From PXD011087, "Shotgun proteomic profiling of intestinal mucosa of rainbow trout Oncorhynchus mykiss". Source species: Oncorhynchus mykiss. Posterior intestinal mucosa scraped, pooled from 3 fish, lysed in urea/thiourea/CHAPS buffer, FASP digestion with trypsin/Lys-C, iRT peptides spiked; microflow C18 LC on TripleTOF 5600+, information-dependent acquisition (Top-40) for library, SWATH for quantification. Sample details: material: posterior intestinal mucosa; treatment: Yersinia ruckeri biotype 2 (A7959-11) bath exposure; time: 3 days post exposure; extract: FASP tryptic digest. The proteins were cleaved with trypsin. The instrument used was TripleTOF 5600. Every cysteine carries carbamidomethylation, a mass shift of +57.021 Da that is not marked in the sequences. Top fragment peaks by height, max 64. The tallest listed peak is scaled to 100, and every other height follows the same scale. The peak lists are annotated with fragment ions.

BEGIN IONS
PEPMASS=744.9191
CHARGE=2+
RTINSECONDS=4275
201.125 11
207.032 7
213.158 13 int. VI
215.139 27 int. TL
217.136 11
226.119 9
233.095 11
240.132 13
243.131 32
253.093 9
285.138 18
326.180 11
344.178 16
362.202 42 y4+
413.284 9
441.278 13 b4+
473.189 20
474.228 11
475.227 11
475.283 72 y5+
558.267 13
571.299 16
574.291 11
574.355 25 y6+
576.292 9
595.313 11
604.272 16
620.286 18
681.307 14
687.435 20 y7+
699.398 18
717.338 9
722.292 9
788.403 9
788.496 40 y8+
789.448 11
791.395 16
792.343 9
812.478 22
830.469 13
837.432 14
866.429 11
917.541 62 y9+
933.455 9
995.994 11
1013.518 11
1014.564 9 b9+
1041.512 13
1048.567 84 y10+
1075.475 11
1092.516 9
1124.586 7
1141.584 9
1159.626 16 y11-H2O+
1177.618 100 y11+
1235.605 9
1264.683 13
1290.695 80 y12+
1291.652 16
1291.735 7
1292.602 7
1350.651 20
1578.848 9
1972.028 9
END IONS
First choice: VVIEMETLVLGGTK (prob. 99%)
Theoretical neutral mass: 1487.8269 Da
Cleavages seen: 9 of 13
Residues the ladder does not order: G11-K14